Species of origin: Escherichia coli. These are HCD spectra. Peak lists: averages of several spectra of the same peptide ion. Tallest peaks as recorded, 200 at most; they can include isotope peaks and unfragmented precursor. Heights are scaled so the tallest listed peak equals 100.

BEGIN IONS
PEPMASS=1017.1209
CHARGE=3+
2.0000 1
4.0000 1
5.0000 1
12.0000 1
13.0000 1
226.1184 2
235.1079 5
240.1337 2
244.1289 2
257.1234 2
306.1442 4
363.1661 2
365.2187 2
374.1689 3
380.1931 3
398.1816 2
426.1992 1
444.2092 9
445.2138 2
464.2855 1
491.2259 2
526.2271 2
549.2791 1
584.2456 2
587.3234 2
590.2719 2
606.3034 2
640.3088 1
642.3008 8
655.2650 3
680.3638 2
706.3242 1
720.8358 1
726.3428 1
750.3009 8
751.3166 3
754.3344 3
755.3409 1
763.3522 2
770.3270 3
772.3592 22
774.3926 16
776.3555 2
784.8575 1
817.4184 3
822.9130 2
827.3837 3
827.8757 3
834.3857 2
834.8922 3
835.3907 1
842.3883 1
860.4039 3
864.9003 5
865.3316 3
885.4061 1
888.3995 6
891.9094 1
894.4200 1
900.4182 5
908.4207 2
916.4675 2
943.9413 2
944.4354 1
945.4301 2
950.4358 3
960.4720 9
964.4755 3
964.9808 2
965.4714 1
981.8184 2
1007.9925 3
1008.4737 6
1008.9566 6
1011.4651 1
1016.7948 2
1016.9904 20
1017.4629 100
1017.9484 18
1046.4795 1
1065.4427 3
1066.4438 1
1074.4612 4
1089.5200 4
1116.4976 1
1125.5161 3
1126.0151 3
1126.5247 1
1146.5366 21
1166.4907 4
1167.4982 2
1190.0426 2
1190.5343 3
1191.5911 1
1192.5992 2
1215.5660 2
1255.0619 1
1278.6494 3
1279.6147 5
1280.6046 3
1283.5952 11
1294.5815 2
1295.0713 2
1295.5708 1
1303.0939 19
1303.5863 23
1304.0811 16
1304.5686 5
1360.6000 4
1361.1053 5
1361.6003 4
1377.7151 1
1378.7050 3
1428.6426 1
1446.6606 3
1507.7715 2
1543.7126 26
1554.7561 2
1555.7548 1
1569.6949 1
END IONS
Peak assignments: 590.2719 is y5, 750.3009 is y6, 865.3316 is y7, 1065.4427 is y9, 1166.4907 is y10, 1190.5343 is y21²⁺, 1255.0619 is y22²⁺, 950.4358 is y25³⁺, 444.2092 is b4, 1294.5815 is y23-H2O²⁺, 426.1992 is b4-H2O, 1011.4651 is precursor-NH3³⁺, 445.2138 is b4+i, 751.3166 is y6+i, 1066.4438 is y9+i, 1167.4982 is y10+i, 1295.0713 is y23-H2O²⁺+i, 1295.5708 is y23-H2O²⁺+2i
Likeliest peptide: AEKDPEEGGMRPN[Deamidated]QMVLTSIDC[Carbamidomethyl]PTC[Carbamidomethyl]GR, probable
Modifications: deamidation on N13, carbamidomethylation on C22 and carbamidomethylation on C25 | Calculated monoisotopic mass: 3048.3409 Da | Protein match: DNA topoisomerase 1 (topA, P06612) | Protein's organism: Escherichia coli | Order not fixed by the main ion series: A1-E2, K3-D4, E7-L17, S19-I20, P23-R27